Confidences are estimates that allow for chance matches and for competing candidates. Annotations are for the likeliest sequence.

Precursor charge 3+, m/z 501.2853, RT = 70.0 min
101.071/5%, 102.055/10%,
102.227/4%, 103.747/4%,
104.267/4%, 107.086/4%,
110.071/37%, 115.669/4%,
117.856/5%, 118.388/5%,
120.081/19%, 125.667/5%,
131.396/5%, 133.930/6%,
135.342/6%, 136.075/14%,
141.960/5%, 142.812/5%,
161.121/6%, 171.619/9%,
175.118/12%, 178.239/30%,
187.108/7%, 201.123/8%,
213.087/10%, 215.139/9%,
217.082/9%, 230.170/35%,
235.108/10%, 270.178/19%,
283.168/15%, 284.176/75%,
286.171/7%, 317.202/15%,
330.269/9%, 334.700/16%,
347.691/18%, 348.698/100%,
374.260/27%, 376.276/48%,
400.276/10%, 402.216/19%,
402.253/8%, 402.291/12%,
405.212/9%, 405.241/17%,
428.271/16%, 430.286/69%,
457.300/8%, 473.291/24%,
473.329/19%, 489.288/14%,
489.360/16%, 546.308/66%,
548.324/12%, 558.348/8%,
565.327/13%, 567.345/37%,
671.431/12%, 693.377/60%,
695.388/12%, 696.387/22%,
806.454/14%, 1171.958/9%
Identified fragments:
* 376.276 = y1
* 693.377 = y4
* 567.345 = b3
* 284.176 = b3++
* 696.387 = b4
* 348.698 = b4++
* 405.241 = b5++
* 430.286 = y2-NH3
* 217.082 = internal-SE
* 102.055 = immonium E
* 110.071 = immonium H
* 230.170 = whole tag
Assignment: (+229.16)-LHSELDMAK(+229.16)
Certainty: 0.50
Also possible: (+229.16)-LSHELDMAK(+229.16) - 0.10; none of these - 0.40
The peaks leave doubt about the order of one residue pair.
Observed mass: 1500.834 Da

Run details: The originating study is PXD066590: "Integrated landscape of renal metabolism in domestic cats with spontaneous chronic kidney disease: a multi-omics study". Source organism: Felis catus. Protein cleavage by trypsin. The spectra were recorded on Orbitrap Fusion Lumos.